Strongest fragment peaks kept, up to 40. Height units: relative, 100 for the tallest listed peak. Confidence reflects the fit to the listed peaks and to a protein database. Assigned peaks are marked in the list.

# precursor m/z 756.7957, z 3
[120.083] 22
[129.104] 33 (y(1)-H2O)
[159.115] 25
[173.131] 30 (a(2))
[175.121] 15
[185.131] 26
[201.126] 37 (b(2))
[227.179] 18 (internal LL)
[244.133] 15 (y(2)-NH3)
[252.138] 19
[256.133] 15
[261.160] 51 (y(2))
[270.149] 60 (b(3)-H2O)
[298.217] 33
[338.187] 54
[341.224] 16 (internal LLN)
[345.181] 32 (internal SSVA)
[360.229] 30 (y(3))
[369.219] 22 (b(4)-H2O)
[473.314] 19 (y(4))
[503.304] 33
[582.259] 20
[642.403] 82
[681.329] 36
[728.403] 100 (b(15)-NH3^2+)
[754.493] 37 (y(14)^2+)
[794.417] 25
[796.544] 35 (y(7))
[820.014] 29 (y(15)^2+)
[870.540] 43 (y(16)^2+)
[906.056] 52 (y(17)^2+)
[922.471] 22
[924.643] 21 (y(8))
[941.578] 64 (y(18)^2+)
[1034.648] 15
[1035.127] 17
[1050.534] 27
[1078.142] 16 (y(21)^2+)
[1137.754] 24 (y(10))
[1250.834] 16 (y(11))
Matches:
1. ISSVAATMGSLLNVKPIIIVNK [99%]
Modifications: none
Calculated mass: 2267.3287 Da
Mass error: +16.1 ppm
Bond coverage: 14 of 21
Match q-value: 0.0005
Measured neutral mass: 2267.365 Da
Order taken from the database: S3-V4, G9-L11, N13-V14, P16-I18, N21-K22

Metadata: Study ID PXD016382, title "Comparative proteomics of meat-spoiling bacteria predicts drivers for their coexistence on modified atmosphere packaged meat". Digestion protease: trypsin. Acquisition details: instrument Q Exactive HF-X, fragmentation HCD.